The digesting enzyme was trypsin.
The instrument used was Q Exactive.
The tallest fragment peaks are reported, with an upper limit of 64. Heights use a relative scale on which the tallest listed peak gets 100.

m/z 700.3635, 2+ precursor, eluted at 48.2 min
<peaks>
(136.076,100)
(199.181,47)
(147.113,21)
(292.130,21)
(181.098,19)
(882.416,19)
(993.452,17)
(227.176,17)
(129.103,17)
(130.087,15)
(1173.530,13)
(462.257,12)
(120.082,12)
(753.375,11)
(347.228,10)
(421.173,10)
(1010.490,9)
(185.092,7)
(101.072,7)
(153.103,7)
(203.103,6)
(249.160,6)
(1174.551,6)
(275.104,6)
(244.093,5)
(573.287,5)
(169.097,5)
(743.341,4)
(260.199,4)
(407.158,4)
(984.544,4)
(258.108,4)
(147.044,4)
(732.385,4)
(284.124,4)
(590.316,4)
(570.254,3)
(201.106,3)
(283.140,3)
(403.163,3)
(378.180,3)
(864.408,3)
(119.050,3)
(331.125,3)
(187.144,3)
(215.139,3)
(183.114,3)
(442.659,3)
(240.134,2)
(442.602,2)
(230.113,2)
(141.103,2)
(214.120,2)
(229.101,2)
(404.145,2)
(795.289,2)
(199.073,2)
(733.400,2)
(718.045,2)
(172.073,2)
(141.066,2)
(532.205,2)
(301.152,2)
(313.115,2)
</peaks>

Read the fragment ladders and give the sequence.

Taking the precursor at m/z 700.3635 with its charge of 2+, we get a neutral mass of 1398.712 Da.

Series: y; read from: C-terminus; start: water plus a proton (19.018):
y1 147.113: +128.095 = K
y2 260.199: +113.086 = L/I
y3 347.228: +87.029 = S
y4 462.257: +115.029 = D
y5 590.316: +128.059 = Q
y6 753.375: +163.059 = Y
y7 882.416: +129.041 = E
y8 1010.490: +128.074 = Q
Interval from the last y ion to the full peptide (MH+): 389.23 = residues not identified by this step

These singly charged ions give only part of the sequence: <389.23>QEYQDSLK. L = Leu or Ile.

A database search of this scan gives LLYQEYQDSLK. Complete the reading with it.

LLY accounts for the 389.23 gap (calc. 389.231).
Its calculated mass is 1398.703 Da, and the precursor gives 1398.712.

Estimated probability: 0.99
Peak assignments:
147.113,y1
260.199,y2
347.228,y3
462.257,y4
590.316,y5
753.375,y6
882.416,y7
1010.490,y8
1173.530,y9
227.176,b2
129.103,y1-H2O
130.087,y1-NH3
573.287,y5-NH3
864.408,y7-H2O
993.452,y8-NH3
199.181,a2
230.113,QE-CO internal
244.093,QD internal
258.108,QE internal
292.130,YQ internal
313.115,QDS-H2O internal
331.125,QDS internal
403.163,YQE-H2O internal
407.158,YQD internal
421.173,YQE internal
101.072,imm(Q)
136.076,imm(Y)